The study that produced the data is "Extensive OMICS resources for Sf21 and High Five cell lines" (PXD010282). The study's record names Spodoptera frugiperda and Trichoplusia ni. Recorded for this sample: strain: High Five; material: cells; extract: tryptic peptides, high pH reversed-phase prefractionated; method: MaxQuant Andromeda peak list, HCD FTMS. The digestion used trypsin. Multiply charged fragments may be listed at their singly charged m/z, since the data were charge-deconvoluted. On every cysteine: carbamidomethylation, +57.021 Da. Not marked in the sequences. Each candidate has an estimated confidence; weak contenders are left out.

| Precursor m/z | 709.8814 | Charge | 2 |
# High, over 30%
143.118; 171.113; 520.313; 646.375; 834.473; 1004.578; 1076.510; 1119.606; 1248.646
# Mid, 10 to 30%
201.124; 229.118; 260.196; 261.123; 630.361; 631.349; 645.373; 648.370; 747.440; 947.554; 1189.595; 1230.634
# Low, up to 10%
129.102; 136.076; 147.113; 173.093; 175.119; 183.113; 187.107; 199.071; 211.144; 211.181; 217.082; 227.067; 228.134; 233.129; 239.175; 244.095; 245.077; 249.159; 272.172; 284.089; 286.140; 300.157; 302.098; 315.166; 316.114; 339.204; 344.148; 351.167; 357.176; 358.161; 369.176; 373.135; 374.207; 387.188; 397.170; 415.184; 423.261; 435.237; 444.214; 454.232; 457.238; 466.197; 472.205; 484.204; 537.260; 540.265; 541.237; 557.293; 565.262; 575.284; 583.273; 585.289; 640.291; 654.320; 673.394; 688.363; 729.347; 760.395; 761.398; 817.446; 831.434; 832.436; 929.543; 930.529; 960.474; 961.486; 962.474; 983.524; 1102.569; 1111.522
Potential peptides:
1. AVEN[+0.9840]GLSVQPYIK: very high
Mods: deamidation on N4 | Elemental formula: C64H103N15O21 | Monoisotopic mass: 1417.7453 Da | Mass error: +2.1 ppm | Taxon: Trichoplusia ni | Order taken from the database: A1-V2
Fragment annotation:
129.102,y1-H2O
136.076,imm. Y
143.118,a2
147.113,y1
171.113,b2
183.113,internal LS-H2O
187.107,internal SV
201.124,internal LS
217.082,internal EN[+0.9840]-CO
227.067,internal EN[+0.9840]-H2O
228.134,internal VQ
229.118,internal VE
233.129,internal PY-CO
245.077,internal EN[+0.9840]
260.196,y2
261.123,internal PY
284.089,internal EN[+0.9840]G-H2O
286.140,internal N[+0.9840]GL
300.157,b3
302.098,internal EN[+0.9840]G
315.166,internal SVQ
344.148,internal VEN[+0.9840]
374.207,internal PYI
387.188,a4
397.170,b4-H2O
415.184,b4
423.261,y3
472.205,b5
520.313,y4
557.293,a6
585.289,b6
631.349,y5-NH3
648.370,y5
747.440,y6
817.446,y7-NH3
834.473,y7
929.543,y8-H2O
930.529,y8-NH3
947.554,y8
1004.578,y9
1102.569,y10-NH3
1119.606,y10
1230.634,y11-H2O
1248.646,y11